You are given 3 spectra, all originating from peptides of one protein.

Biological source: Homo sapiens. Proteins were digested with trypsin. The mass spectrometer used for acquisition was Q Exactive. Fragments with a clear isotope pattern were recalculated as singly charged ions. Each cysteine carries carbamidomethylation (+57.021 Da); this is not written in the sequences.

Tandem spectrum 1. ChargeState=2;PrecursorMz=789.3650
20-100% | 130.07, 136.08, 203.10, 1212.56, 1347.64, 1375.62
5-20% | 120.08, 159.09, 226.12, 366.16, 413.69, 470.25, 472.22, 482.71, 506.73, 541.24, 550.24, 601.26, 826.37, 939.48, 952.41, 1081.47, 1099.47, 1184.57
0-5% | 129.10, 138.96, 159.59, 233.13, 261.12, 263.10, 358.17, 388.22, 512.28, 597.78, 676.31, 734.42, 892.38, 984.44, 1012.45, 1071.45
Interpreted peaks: 136.08 imm(Y), 159.09 imm(W), 203.10 y2, 226.12 int PQ, 233.13 int YP-CO, 261.12 int YP, 366.16 y3, 413.69 b7++, 472.22 b4, 506.73 b8++, 541.24 b9-H2O++, 550.24 b9++, 597.78 b10-H2O++, 601.26 b5, 826.37 b7, 1012.45 b8, 1081.47 b9-H2O, 1099.47 b9, 1184.57 a10, 1212.56 b10, 1347.64 a11, 1375.62 b11
Match: ERADEPQWSLYPS (99%)

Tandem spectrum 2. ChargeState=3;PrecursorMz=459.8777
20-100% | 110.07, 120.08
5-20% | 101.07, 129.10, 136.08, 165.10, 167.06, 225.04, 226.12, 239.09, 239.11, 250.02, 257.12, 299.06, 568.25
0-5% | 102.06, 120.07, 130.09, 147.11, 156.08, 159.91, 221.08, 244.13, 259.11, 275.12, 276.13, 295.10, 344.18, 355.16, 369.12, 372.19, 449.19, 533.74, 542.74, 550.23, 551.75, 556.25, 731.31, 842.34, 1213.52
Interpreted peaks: 101.07 imm(Q), 102.06 y1-H2O, 110.07 imm(H), 120.07 y1, 120.08 imm(F), 136.08 imm(Y), 239.11 y2-H2O, 244.13 int DK, 257.12 y2, 259.11 b2-NH3, 275.12 int HH, 276.13 b2, 372.19 int QDK, 449.19 int SSHH, 542.74 y9-H2O++, 550.23 y5-H2O, 551.75 y9++, 568.25 y5, 731.31 y6, 842.34 y7-NH3, 1213.52 y10-NH3
Match: FQDKQYSSHHT (99%)

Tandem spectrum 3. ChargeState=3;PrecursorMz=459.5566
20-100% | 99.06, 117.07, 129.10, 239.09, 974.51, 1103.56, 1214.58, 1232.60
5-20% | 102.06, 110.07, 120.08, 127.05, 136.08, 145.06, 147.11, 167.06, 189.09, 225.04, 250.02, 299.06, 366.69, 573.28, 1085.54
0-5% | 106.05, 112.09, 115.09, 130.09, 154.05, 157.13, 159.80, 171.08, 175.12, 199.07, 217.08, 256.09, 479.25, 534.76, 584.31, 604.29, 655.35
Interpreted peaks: 102.06 imm(E), 106.05 y1, 112.09 imm(R-NH3), 117.07 a2, 127.05 b2-H2O, 136.08 imm(Y), 145.06 b2, 217.08 y2-NH3, 256.09 b3-H2O, 479.25 y8-NH3++, 584.31 y5, 655.35 y6, 974.51 y8, 1085.54 y9-H2O, 1103.56 y9, 1214.58 y10-H2O, 1232.60 y10
Match: GSEEYRAPRPQS (99%)

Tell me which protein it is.
Secretogranin-1 (CHGB, P05060).

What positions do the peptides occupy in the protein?
ERADEPQWSLYPS (132-144), GSEEYRAPRPQS (366-377), FQDKQYSSHHT (501-511).

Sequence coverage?
Together they cover 36 out of 677 residues (5%).